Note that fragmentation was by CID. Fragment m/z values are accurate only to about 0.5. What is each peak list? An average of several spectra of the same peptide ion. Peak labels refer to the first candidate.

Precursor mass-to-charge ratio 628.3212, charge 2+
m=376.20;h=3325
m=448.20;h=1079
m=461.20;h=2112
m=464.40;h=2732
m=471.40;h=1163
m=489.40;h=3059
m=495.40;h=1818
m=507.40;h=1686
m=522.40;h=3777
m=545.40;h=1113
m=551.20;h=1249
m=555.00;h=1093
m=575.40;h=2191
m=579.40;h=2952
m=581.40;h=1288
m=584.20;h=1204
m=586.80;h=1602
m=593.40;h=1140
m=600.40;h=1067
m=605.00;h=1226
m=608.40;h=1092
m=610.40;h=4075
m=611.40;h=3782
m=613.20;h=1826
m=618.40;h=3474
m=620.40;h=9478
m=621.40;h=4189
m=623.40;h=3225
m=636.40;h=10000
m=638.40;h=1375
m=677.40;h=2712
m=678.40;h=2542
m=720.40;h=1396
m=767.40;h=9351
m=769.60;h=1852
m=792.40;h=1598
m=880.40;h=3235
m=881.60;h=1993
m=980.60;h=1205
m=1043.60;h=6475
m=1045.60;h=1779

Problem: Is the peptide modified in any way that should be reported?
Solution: No modifications to list.

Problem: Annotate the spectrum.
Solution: [(464.40, "y4"), (579.40, "y5"), (636.40, "y6"), (767.40, "y7"), (880.40, "y8"), (1043.60, "y9"), (522.40, "y9²⁺"), (376.20, "b3"), (489.40, "b4"), (620.40, "b5"), (677.40, "b6"), (792.40, "b7"), (980.60, "b9"), (471.40, "b4-H2O"), (621.40, "b5 iso1"), (881.60, "y8 iso1")]

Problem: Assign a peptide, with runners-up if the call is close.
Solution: IVYLMGDSTTR (99%)

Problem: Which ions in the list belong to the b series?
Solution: b3, b4, b5, b6, b7 and b9.

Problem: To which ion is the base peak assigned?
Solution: m/z: 636.40 | Ion: y6 | Description: the last 6 residues (GDSTTR), charge 1+

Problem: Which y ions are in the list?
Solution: y4, y5, y6, y7, y8 and y9.

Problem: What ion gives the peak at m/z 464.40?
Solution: The ion at m/z 464.40 is y4, corresponding to the last 4 residues (STTR), charge 1+.